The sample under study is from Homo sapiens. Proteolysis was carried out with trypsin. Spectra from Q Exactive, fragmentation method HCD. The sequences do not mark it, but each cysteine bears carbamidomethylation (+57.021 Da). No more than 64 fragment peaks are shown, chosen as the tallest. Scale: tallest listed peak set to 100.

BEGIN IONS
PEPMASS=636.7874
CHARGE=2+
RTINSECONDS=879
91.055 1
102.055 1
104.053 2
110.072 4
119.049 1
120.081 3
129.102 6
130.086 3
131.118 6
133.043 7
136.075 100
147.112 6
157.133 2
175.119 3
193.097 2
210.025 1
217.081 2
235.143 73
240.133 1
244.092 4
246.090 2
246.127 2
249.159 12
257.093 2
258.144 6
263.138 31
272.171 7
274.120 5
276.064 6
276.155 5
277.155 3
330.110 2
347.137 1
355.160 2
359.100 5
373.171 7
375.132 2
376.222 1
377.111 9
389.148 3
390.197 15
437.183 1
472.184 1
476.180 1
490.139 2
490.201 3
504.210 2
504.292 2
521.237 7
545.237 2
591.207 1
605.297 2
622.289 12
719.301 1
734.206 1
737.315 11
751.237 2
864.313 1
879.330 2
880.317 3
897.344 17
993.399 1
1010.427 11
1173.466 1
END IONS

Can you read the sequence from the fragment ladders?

Precursor m/z 636.7874 at 2+ works out to 1271.560 Da neutral mass.

We read the y series from the C-terminus, starting from water plus a proton (19.018):
y1 147.112: +128.094 = K
y2 276.155: +129.043 = E
y3 390.197: +114.042 = N
y4 521.237: +131.040 = M
y5 622.289: +101.052 = T
y6 737.315: +115.026 = D
y7 897.344: +160.029 = C(+57.02)
y8 1010.427: +113.083 = L/I
Subtract the last y ion from the whole peptide (MH+): 262.14 = a gap that may be V + Y (this step gives no order)

Here is the b series, read from the N-terminus and starting from a proton (1.007):
b2 263.138: +262.131 = a gap that may be V + Y (this step gives no order)
b3 376.222: +113.084 = L/I

That gives [gap 262.131]LCDTMNEK; these steps do not settle the rest. I and L are not distinguished.

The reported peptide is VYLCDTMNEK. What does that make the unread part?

262.131 Da is VY, whose residues add up to 262.132.
The whole peptide comes to 1271.553 Da, against 1271.560 measured.

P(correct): 99%
Annotation:
102.055,imm(E)
104.053,imm(M)
129.102,y1-H2O
130.086,y1-NH3
133.043,imm(C(cam))
136.075,imm(Y)
147.112,y1
217.081,internal-DT
235.143,a2
244.092,internal-NE
246.090,internal-MN
246.127,internal-LC-CO
249.159,internal-YL-CO
258.144,y2-H2O
263.138,b2
274.120,internal-LC
276.064,internal-CD
276.155,y2
277.155,internal-YL
347.137,internal-TMN
359.100,internal-CDT-H2O
373.171,y3-NH3
375.132,internal-MNE
376.222,b3
377.111,internal-CDT
389.148,internal-LCD
390.197,y3
437.183,internal-YLC
476.180,internal-TMNE
504.210,y4-NH3
521.237,y4
622.289,y5
719.301,y6-H2O
737.315,y6
879.330,y7-H2O
880.317,y7-NH3
897.344,y7
993.399,y8-NH3
1010.427,y8